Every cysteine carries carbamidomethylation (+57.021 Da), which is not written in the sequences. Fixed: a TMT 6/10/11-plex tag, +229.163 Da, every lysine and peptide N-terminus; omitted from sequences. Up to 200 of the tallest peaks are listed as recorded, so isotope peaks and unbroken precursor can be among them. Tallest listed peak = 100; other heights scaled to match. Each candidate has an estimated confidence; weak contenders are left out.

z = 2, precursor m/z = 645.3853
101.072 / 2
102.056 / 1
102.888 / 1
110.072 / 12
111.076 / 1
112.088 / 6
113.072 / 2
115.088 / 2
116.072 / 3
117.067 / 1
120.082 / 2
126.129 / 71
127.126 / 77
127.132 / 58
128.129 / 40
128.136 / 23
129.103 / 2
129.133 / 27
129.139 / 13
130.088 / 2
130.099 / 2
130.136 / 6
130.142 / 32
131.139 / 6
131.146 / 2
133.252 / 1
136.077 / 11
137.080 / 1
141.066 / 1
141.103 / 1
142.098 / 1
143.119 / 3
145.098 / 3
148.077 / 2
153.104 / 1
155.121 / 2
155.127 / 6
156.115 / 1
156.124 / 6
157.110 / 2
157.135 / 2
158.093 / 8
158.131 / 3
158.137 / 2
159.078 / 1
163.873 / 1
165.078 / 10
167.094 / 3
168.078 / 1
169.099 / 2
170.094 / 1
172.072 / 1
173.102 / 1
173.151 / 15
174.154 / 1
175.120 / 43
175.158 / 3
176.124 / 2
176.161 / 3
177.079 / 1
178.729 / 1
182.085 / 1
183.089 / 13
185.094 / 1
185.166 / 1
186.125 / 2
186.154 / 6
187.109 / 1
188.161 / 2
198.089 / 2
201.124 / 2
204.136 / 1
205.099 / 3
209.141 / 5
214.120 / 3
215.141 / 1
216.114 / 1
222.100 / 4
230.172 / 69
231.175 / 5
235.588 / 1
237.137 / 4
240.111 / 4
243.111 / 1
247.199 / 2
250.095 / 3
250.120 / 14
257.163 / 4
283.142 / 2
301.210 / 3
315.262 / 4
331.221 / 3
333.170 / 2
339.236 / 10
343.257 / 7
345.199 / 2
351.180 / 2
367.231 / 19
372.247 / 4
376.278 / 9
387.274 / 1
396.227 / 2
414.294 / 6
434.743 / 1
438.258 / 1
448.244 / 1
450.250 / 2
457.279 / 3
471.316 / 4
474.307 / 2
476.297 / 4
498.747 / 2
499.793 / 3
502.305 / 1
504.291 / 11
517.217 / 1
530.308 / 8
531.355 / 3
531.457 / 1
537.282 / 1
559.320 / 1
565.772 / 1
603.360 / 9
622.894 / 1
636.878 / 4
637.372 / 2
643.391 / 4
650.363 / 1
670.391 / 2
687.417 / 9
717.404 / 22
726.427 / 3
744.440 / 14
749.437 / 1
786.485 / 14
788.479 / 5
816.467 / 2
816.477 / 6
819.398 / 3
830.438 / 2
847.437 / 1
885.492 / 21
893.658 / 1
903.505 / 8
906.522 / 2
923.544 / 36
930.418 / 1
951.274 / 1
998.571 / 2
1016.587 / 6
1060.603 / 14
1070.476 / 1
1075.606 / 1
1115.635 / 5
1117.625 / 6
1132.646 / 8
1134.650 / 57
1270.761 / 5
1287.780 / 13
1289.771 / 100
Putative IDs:
1. HHVNVSLVR (prob. 0.99)
PTMs: only the fixed ones
Chemical formula: C54[13C]4H97N18[15N]O14
Theoretical neutral mass: 1288.7567 Da
Mass error: -0.5 ppm
Share of listed intensity explained: 66%
Backbone bonds with an ion: 8 of 8
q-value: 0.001
Precursor neutral mass: 1288.756 Da
Stretches of unproven order: none
Identified fragments: 175.120 [y(1)] | 387.274 [y(3)] | 474.307 [y(4)] | 687.417 [y(6)] | 786.485 [y(7)] | 923.544 [y(8)] | 367.231 [b(1)] | 504.291 [b(2)] | 603.360 [b(3)] | 717.404 [b(4)] | 816.467 [b(5)] | 903.505 [b(6)] | 1016.587 [b(7)] | 157.110 [y(1)-H2O] | 158.093 [y(1)-NH3] | 257.163 [y(2)-NH3] | 457.279 [y(4)-NH3] | 670.391 [y(6)-NH3] | 906.522 [y(8)-NH3] | 885.492 [b(6)-H2O] | 998.571 [b(7)-H2O] | 499.793 [b(7)-H2O 2+] | 339.236 [a(1)] | 476.297 [a(2)] | 788.479 [a(5)] | 636.878 [precursor-NH3 2+] | 1289.771 [precursor] | 351.180 [int. HVN] | 450.250 [int. HVNV] | 110.072 [Imm-H] | 112.088 [Imm-R-NH3] | 230.172 [tag ion] | 126.129 [reporter] | 127.126 [reporter] | 127.132 [reporter] | 128.129 [reporter] | 128.136 [reporter] | 129.133 [reporter] | 129.139 [reporter] | 130.136 [reporter] | 130.142 [reporter] | 131.139 [reporter] | 131.146 [reporter] | 111.076 [Imm-H isotope] | 176.124 [y(1) isotope] | 231.175 [tag ion isotope]

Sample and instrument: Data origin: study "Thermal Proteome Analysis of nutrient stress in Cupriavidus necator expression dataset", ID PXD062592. This sample is of Cupriavidus necator H16 origin. Cells lysed in urea or heated over a 30–100 °C gradient then lysed; tryptic digestion, TMT-10plex labelling for thermal profiling; nano-LC C18, 300 min gradient; Q Exactive positive mode, top-12 DDA HCD; MaxQuant search. Experimental condition: strain: H16; material: cells. The protein sample was treated with trypsin for digestion. The spectra were recorded on Q Exactive. Charge deconvolution was applied to those fragments whose charge was readable.